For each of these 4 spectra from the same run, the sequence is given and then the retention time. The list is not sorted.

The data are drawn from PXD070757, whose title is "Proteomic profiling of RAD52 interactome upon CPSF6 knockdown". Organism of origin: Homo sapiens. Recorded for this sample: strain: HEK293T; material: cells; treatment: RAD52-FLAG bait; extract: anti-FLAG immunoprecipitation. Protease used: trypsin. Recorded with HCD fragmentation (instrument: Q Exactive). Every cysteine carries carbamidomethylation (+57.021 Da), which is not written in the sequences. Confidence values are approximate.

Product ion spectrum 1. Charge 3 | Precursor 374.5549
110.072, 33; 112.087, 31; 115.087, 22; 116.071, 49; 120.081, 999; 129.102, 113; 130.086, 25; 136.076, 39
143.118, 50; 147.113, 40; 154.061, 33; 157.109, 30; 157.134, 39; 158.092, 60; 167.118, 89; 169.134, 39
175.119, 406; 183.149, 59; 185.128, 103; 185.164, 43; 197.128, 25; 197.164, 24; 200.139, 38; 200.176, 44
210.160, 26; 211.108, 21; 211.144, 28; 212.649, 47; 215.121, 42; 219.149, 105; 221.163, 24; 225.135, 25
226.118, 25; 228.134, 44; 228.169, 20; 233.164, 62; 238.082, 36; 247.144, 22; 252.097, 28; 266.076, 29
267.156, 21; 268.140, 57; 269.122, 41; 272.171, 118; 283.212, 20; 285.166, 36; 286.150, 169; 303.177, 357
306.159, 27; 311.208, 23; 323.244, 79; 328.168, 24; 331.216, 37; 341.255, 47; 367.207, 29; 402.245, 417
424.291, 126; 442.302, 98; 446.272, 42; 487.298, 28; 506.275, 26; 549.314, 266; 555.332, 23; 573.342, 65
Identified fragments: y1 +R 175.119; y2 +Q 303.177; y3 +V 402.245; y4 +F 549.314; b2 +KV 228.169; b3 +I 341.255; b4 +T 442.302; b5 +M 573.342; y1-H2O 157.109; y1-NH3 158.092; y2-H2O 285.166; y2-NH3 286.150; b2-H2O 210.160; b2-NH3 211.144; b3-H2O 323.244; b4-H2O 424.291; b4-H2O 2+ 212.649; b5-H2O 555.332; a2 200.176; internal VQ-CO 200.139; internal FV-CO 219.149; internal VQ 228.134; internal FV 247.144; imm R-NH3 112.087; imm F 120.081
Sequence: KVITMFVQR [99%]
Retention time: 29.8 min

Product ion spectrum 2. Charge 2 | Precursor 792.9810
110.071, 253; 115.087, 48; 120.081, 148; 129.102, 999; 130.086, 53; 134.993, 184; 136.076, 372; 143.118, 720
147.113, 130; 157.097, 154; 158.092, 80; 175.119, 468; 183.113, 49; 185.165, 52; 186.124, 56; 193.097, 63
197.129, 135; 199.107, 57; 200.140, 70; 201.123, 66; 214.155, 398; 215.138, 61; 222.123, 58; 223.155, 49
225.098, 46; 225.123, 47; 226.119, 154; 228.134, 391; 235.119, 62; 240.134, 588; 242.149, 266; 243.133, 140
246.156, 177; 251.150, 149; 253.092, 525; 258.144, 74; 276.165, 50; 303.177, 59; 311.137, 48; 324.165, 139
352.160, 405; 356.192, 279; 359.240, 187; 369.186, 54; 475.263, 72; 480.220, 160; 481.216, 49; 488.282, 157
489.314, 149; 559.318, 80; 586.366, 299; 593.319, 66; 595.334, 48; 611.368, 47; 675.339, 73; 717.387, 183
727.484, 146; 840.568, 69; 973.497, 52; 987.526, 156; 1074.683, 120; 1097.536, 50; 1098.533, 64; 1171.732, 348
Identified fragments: y1 +R 175.119; y2 +A 246.156; y3 +L 359.240; y7 727.484; y8 +L 840.568; y9 2+ +H 489.314; y10 +P 1074.683; y11 +P 1171.732; y11 2+ 586.366; b2 +GV 157.097; y1-NH3 158.092; a2 129.102; a3 258.144; imm H 110.071
Sequence: GVEKPPHLAALILAR [99%]
Retention time: 50.3 min

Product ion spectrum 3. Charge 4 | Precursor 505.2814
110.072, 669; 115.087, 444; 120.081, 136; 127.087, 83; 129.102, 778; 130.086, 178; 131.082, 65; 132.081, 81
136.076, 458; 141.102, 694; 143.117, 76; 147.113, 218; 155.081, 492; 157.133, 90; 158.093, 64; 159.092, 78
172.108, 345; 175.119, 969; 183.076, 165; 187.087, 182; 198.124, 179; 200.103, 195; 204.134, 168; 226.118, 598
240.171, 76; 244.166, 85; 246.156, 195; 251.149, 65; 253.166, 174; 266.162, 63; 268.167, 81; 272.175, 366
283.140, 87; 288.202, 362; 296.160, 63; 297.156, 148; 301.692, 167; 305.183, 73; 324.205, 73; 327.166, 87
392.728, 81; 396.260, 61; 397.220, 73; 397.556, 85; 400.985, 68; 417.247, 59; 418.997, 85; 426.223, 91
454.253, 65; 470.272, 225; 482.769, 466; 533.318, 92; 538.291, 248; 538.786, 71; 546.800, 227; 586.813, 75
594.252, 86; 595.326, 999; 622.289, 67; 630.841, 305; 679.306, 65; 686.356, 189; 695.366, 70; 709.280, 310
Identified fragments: y1 +R 175.119; y4 +PPT 470.272; y8 2+ 454.253; y9 2+ +G 482.769; y10 2+ +Q 546.800; y11 2+ +P 595.326; y11 3+ 397.220; y12 2+ +A 630.841; b2 +HK 266.162; b5 +PGL 533.318; y1-NH3 158.093; y10-NH3 2+ 538.291; y11-NH3 2+ 586.813; y13-NH3 2+ 686.356; internal PGL 268.167; internal PQG 283.140; internal PPT 296.160; internal PQA 297.156; internal KPGL 396.260; imm H 110.072; y11 3+ M+1 397.556
Sequence: HKPGLPQAPQGPSPRPPTR [99%]
Retention time: 20.0 min

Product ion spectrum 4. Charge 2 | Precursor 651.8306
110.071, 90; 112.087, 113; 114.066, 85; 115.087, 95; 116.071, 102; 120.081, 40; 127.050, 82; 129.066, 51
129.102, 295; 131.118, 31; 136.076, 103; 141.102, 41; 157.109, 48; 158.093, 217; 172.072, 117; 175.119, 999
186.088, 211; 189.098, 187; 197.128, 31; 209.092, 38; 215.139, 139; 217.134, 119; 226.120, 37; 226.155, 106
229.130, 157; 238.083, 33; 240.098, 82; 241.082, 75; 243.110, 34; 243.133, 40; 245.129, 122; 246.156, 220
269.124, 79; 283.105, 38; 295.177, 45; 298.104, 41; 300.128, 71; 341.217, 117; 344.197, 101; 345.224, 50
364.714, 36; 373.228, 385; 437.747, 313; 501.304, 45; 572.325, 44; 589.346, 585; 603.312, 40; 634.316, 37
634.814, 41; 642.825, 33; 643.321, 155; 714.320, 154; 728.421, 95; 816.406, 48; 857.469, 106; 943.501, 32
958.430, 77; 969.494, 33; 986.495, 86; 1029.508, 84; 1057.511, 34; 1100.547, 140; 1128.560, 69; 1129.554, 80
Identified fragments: y1 +R 175.119; y2 +A 246.156; y3 +V 345.224; y5 +PF 589.346; y6 2+ +R 373.228; y7 2+ +E 437.747; b3 +GGG 172.072; b4 +Q 300.128; b7 +EER 714.320; b9 +PF 958.430; b10 +V 1057.511; b11 +A 1128.560; y1-H2O 157.109; y1-NH3 158.093; y2-NH3 229.130; y5-NH3 572.325; y6-NH3 728.421; y6-NH3 2+ 364.714; y7-NH3 857.469; y8-NH3 986.495; b4-NH3 283.105; a10 1029.508; a11 1100.547; precursor-H2O 2+ 642.825; precursor-NH3 2+ 643.321; internal GQ 186.088; internal PF-CO 217.134; internal GGQ 243.110; internal PF 245.129; internal PFV 344.197; imm R-NH3 112.087; imm F 120.081; b11 M+1 1129.554
Sequence: GGGQEERPFVAR [99%]
Retention time: 16.4 min